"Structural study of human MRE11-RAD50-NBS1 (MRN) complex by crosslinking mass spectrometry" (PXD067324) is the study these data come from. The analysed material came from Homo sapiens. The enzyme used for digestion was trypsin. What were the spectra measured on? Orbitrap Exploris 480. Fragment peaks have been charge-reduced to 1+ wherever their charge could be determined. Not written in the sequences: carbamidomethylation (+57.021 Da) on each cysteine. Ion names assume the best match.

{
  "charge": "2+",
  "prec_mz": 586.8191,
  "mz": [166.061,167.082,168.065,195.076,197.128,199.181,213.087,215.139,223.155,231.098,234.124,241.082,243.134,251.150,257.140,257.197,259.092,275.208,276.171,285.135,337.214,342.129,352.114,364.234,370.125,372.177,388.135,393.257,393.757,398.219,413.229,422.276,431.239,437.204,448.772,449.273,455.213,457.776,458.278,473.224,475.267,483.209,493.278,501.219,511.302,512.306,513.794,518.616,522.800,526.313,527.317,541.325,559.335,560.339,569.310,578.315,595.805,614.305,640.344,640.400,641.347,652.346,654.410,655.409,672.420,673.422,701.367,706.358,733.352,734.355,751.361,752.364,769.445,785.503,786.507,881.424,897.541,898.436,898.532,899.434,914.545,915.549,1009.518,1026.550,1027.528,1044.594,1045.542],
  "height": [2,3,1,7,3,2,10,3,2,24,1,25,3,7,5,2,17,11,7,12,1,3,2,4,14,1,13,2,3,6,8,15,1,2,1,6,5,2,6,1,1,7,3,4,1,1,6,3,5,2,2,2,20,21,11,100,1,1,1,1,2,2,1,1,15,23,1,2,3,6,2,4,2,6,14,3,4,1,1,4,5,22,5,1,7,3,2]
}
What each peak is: 215.139 = internal EI-CO, 223.155 = internal IH-CO, 231.098 = a2, 241.082 = b2-H2O, 243.134 = internal EI, 251.150 = internal IH, 257.140 = internal HF-CO, 257.197 = y2-H2O, 259.092 = b2, 275.208 = y2, 276.171 = internal FK, 285.135 = internal HF, 364.234 = internal IIH, 370.125 = b3-H2O, 372.177 = internal EEI, 388.135 = b3, 393.257 = y6++, 398.219 = internal IHF, 413.229 = internal HFK, 422.276 = y3, 448.772 = y7-H2O++, 457.776 = y7++, 473.224 = a4, 483.209 = b4-H2O, 493.278 = internal EIIH, 501.219 = b4, 511.302 = internal IIHF, 526.313 = internal IHFK, 541.325 = y4-H2O, 559.335 = y4, 614.305 = b5, 672.420 = y5, 733.352 = b6-H2O, 751.361 = b6, 785.503 = y6, 898.436 = b7, 914.545 = y7
Assignment: EEEIIHFKK, near certain, 99%
Monoisotopic mass: 1171.6237 Da | Precursor error: -0.1 ppm | Bond coverage: 6 of 8 | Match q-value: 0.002 | Source protein: DNA repair protein RAD50 (RAD50, Q92878) | Position in protein: 1082-1090 | Taxon: Homo sapiens | Observed mass: 1171.624 Da | Residues the ladder does not order: none